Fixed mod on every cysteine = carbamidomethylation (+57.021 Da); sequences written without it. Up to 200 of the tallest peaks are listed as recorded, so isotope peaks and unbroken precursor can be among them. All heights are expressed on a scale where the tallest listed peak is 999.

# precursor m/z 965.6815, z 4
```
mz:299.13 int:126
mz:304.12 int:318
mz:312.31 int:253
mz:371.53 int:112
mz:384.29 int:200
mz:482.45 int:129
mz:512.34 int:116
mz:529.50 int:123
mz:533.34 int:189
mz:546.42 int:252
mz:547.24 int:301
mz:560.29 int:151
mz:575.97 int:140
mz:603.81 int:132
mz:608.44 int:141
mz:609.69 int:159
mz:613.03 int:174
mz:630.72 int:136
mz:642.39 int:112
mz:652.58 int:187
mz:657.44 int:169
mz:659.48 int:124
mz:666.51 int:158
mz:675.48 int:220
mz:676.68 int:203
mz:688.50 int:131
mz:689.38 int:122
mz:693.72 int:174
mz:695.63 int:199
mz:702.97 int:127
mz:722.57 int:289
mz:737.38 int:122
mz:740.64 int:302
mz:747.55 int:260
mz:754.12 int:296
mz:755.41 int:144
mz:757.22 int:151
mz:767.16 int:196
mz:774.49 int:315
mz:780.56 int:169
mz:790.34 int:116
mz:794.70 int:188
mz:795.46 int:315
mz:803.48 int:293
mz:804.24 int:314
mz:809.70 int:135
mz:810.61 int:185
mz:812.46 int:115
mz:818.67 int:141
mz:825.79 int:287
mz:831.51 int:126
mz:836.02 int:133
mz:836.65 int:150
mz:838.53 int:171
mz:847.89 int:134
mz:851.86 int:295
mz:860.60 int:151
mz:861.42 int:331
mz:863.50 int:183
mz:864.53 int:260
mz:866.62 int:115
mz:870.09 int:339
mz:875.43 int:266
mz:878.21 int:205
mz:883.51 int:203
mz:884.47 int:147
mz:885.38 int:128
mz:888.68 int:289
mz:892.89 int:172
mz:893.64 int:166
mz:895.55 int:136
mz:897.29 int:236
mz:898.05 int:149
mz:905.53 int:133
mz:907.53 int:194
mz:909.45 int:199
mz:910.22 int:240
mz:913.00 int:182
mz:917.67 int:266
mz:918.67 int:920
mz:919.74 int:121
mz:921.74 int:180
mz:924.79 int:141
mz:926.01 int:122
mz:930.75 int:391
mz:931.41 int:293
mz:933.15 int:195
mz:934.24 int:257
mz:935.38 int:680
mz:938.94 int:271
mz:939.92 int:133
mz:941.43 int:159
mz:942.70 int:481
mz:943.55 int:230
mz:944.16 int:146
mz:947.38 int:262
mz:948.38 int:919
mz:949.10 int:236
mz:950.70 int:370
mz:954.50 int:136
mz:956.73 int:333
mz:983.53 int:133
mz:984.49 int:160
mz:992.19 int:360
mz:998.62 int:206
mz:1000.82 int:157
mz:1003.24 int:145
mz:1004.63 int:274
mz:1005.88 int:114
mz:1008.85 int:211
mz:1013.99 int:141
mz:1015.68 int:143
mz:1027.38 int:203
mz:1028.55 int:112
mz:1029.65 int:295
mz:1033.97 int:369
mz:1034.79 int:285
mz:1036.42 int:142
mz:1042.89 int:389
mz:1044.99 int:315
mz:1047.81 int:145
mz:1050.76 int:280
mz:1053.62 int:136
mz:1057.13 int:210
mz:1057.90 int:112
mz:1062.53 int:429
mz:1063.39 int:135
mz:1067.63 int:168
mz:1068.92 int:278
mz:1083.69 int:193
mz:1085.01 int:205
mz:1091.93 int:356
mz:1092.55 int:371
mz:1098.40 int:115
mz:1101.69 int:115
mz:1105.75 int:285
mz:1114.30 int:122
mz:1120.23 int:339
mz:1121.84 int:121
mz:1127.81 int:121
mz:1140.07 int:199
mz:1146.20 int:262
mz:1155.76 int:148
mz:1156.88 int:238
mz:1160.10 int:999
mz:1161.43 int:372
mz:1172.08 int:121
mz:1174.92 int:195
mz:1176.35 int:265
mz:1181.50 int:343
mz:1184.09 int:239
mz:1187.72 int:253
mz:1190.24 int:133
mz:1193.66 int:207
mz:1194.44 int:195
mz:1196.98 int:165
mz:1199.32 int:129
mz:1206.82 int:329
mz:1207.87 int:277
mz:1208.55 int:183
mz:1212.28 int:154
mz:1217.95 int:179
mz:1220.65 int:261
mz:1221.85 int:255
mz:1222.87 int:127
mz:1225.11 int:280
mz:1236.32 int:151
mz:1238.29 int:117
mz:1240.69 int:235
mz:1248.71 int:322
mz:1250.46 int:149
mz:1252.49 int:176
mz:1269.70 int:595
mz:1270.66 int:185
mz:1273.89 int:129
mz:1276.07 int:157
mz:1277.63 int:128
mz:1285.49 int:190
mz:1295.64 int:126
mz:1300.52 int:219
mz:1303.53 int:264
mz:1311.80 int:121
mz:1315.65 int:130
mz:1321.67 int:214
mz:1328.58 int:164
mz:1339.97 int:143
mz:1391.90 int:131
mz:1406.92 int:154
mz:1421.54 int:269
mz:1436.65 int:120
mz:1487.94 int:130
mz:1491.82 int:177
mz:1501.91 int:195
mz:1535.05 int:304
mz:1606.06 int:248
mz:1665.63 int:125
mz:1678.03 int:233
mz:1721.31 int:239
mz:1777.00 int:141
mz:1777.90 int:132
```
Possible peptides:
* HQYGHAFYDSASDQDIFTVEQVDSDETVQYTQK[Label:13C(6)15N(2)], 0.99
Mods: a heavy SILAC label on K33
Elemental formula: C162[13C]6H239N41[15N]2O62
Monoisotopic mass: 3858.7013 Da
Mass error: -1.1 ppm
Share of listed intensity explained: 14%
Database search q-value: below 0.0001
From protein: Cell division protein FtsA (ftsA, P63764)
Taxon: Staphylococcus aureus
Order not shown by the fragments: H1-A11, Q14-I16, Q21-V22, S24-T27, T31-K33
Annotation:
| m/z | ion |
|---|---|
| 384.29 | y3 +TQK[Label:13C(6)15N(2)] |
| 547.24 | y4 +Y |
| 675.48 | y5 +Q |
| 774.49 | y6 +V |
| 1206.82 | y10 |
| 1321.67 | y11 +D |
| 1678.03 | y14 +EQV |
| 1777.00 | y15 +V |
| 1248.71 | y21^2+ |
| 1277.63 | b11 |
| 740.64 | b13^2+ +SD |
| 918.67 | b16^2+ +QDI |
| 992.19 | b17^2+ +F |
| 1042.89 | b18^2+ +T |
| 1091.93 | b19^2+ +V |
| 1156.88 | b20^2+ +E |
| 1535.05 | b27-18^2+ |
| 1004.63 | y8 or b8 |
| 1207.87 | y10 M+1 |
| 1777.90 | y15 M+1 |

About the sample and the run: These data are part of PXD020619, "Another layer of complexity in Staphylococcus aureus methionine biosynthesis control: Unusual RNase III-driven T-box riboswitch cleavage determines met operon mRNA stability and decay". Organism: Staphylococcus aureus subsp. aureus str. Newman. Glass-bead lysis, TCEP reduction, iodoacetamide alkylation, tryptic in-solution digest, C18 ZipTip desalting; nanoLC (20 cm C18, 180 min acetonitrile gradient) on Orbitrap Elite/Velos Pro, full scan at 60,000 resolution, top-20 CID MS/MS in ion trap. The protease here was trypsin. Fragment ions were generated by CID. Expect fragment mass errors of up to 0.5 m/z.